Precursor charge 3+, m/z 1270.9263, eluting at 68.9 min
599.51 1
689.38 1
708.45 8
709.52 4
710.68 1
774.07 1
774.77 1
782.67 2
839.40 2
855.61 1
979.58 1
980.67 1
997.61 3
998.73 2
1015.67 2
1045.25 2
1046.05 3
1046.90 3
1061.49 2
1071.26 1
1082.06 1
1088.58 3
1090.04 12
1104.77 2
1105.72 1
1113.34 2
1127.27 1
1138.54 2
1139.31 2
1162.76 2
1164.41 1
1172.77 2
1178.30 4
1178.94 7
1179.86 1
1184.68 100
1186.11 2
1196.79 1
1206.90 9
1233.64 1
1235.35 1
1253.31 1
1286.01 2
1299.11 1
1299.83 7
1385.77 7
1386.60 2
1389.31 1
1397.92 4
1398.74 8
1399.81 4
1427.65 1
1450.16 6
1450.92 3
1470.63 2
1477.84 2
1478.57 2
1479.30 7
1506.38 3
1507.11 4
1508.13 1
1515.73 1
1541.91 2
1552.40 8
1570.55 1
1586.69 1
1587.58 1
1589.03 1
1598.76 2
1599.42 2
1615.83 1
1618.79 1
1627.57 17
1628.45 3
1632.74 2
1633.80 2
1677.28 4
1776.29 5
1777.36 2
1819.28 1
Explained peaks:
997.61: y10
1178.30: y25 2+
1206.90: y26 2+ +G
1627.57: y35 2+
1184.68: y38 3+ +PTV
708.45: y6-NH3
1398.74: b30-H2O 2+
709.52: y6-NH3 iso1
Shortlist:
1. FLPTVGGQLETAGQGFSYGKGSSGGQAGSSGSAGQYGSDR | fairly high, 90%
Molecular formula: C161H244N48O60 | Theoretical neutral mass: 3809.7517 Da | Bonds covered: 5 of 39 | Protein: Myozenin-1 (Myoz1, Q9JK37) | Protein positions: 90-129 | Order taken from the database: F1-L2, P3-V5, G6-Q14, F16-S30, G31-R40

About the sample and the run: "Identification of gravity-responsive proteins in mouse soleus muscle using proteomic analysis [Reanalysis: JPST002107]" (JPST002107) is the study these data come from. The sample material stems from Mus musculus. Proteomic study of mouse soleus muscle under altered gravity (spaceflight, hypergravity and hindlimb unloading) to find gravity-responsive proteins linked to muscle and bone loss. Muscles from male C57BL/6J mice were analysed against matched controls, and soluble and insoluble protein fractions appear to have been measured separately. Experimental condition: strain: C57BL/6J; material: soleus muscle; treatment: hypergravity. The sample was digested using trypsin. Acquisition was done on LTQ Orbitrap Elite. Low-resolution MS/MS; allow 0.5 m/z on fragment masses.